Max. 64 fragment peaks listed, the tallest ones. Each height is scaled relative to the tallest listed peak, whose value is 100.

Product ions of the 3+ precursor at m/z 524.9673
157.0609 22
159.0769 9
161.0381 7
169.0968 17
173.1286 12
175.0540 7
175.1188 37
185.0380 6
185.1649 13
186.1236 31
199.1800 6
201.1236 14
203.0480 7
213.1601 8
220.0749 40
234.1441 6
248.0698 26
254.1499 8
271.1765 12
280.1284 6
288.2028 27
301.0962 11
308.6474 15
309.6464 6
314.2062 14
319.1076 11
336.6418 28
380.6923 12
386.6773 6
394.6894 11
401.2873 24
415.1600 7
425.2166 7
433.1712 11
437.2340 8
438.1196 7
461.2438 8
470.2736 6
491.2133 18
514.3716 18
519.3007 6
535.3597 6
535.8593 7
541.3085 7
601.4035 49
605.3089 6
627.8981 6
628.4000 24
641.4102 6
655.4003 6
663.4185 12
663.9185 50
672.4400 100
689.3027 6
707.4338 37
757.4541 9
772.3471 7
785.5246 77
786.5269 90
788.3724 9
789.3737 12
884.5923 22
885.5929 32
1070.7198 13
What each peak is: y1 +R 175.1188, y2 +I 288.2028, y3 +I 401.2873, y4 +L 514.3716, y5 +S 601.4035, y6 +A 672.4400, y7 +L 785.5246, y8 +V 884.5923, y9(2+) +K[+57.0215] 535.3597, y11(2+) +GQ 627.8981, y12(2+) +A 663.4185, b2 +C[+57.0215]S 248.0698, b3 +A 319.1076, b6 +GQK[+57.0215] 689.3027, b7 +V 788.3724, b7(2+) 394.6894, y2-17 271.1765, b3-18 301.0962, b6-17(2+) 336.6418, a2 220.0749, int SA 159.0769, int SL-28 173.1286, int VL-28 185.1649, int SL 201.1236, int VL 213.1601, int SLI 314.2062, int GQK[+57.0215]V 470.2736, y9(2+) 13C 535.8593
Assignment: C[+57.0215]SAGQK[+57.0215]VLASLIIR, probability 0.90
Molecular formula: C67H121N21O20S; Precursor error: -1.1 ppm; Share of listed intensity explained: 53%; Observed mass: 1571.880 Da; Residues whose order the peaks leave open: C1-S2, G4-Q5

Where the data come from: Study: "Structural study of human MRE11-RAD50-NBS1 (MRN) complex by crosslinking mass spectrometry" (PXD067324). organism=Homo sapiens. Experimental condition: material: purified recombinant MRN complex with ATM and DNA; strain: Expi293F (expression host); treatment: BS3 crosslinking with 80 bp dsDNA, ATP and ATM; extract: in-gel trypsin digest. The peptides result from digestion with trypsin. Data were collected on Orbitrap Exploris 480. The peak lists were processed by MaxQuant, which moves fragments of known charge to their 1+ m/z.